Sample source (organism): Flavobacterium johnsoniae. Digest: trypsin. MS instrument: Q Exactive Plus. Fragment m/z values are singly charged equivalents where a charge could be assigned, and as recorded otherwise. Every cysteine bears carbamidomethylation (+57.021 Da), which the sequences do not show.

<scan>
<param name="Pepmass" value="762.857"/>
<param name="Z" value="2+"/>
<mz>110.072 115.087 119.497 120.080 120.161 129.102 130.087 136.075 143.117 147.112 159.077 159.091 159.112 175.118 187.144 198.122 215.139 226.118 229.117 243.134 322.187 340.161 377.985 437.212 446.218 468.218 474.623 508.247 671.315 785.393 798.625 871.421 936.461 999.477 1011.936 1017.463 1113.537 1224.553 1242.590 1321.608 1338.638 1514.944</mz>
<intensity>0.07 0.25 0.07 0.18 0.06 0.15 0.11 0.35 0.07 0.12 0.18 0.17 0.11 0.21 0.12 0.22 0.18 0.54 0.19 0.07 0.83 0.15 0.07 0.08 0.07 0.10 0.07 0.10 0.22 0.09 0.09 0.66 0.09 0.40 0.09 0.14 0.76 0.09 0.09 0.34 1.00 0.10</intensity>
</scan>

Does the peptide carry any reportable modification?
The answer is no.

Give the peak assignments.
175.118 y1; 322.187 y2; 437.212 y3; 508.247 y4; 671.315 y5; 871.421 y7; 999.477 y8; 1113.537 y9; 1338.638 y11; 1017.463 b9; 1224.553 y10-NH3; 1321.608 y11-NH3; 159.077 a2; 198.122 internal-PQ-CO; 226.118 internal-PQ; 340.161 internal-PQN; 468.218 internal-PQNQ; 120.080 immonium F; 136.075 immonium Y

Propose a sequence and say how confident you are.
DAPQNQSLYADFR
Match confidence: confident, 99%
Not ruled out: n/a

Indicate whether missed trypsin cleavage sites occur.
No.

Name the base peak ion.
That peak, m/z 1338.638, is y11: the last 11 residues (PQNQSLYADFR), charge 1+.

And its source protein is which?
Type IX secretion system membrane protein, PorP/SprF family (SAMN05444388_108157, A0A1M5RI41), residues 91 to 103 (not unique: other genes encoding it, 1).